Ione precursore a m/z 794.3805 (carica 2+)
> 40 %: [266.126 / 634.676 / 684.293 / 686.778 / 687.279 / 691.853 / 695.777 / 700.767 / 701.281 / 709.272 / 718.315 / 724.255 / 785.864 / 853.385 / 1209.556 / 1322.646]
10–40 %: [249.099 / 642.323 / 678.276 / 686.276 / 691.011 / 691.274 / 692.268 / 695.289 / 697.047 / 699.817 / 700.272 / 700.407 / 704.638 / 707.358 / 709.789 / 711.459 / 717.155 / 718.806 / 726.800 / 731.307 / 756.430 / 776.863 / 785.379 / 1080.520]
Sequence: HQIEGAVSSSDASTAK, fairly high, 90%
PTMs: none; Monoisotopic mass: 1586.7536 Da; Mass error: -4.5 ppm; Matched intensity: 22%; Bonds covered: 4 of 15; Observed mass: 1586.746 Da
Peak assignments: b2-NH3 249.099, b2 266.126, precursor-H2O(2+) 785.379, y9 853.385, y12 1080.520, y13 1209.556, y14 1322.646

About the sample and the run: Proteolysis was carried out with trypsin. Run on LTQ Orbitrap Elite, fragmented with HCD.